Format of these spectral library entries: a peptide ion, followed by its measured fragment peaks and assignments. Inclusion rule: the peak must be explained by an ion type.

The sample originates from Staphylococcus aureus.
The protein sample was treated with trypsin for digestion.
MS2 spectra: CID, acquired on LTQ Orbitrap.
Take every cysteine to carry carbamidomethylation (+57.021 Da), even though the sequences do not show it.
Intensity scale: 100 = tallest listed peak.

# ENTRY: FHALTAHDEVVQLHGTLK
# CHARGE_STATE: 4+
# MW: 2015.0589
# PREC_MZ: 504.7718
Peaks
[577.984, 100] = y16^3
[468.256, 48] = y17^4 M+1
[285.135, 43] = b2
[468.005, 38] = y17^4
[619.840, 17] = y11^2
[554.305, 14] = y15^3
[555.324, 13] = y5
[774.411, 11] = y14^2
[586.631, 11] = b16^3 M+1
[623.671, 10] = y17^3
[688.369, 10] = y12^2
[561.271, 10] = b10^2
[516.612, 9] = y14^3
[668.409, 9] = y6
[459.249, 8] = y12^3
[674.836, 8] = b12^2
[356.172, 8] = b3
[586.297, 8] = b16^3
[418.266, 7] = y4
[611.311, 7] = b11^2 M+1
[389.703, 5] = b7^2
[278.166, 5] = y5^2
[610.806, 5] = b11^2
[257.140, 5] = a2
[533.606, 5] = b14^3
[796.467, 4] = y7
//
Match probability: 99%